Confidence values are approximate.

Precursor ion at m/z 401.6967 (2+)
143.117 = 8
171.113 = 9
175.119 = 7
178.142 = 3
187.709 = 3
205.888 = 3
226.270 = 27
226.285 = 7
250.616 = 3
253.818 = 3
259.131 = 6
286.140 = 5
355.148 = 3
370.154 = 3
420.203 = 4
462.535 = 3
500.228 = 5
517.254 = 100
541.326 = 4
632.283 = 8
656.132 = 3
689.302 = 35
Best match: LGDPNMR, 99%
Mods: none
Calculated monoisotopic mass: 801.3803 Da
Mass error: -1.8 ppm
Intensity explained: 75%
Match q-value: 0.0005
Protein match: glutamate--tRNA ligase (CHLRE_11g467547v5, A8JF35)
Species: Chlamydomonas reinhardtii
Precursor neutral mass: 801.379 Da
Cleavage: one end was not made by the enzyme
Residues whose order the peaks leave open: N5-M6
Peak annotations:
y4: 517.254
y6: 689.302
b2: 171.113
a2: 143.117
y5: 632.283
y1: 175.119
y4++: 259.131
y4-NH3: 500.228
b3: 286.140
y3: 420.203
y4-NH3++: 250.616

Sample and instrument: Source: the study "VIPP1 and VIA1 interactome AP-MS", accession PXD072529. The study covers Synechocystis sp. PCC 6803 and Chlamydomonas reinhardtii. The study identifies interaction partners of the chloroplast protein VIA1 and the thylakoid remodelling factor VIPP1, using FLAG and anti-VIPP1 co-immunoprecipitation with mass spectrometry in Chlamydomonas reinhardtii under standard and high light, in wild type and via1 backgrounds, with bead-only or untagged controls. A FLAG IP of a tagged VIA1 ortholog in Synechocystis sp. PCC 6803 tests conservation. The sample: extract: co-immunoprecipitation eluate, in-gel trypsin digest. The protease used was trypsin. Fragmentation type: HCD.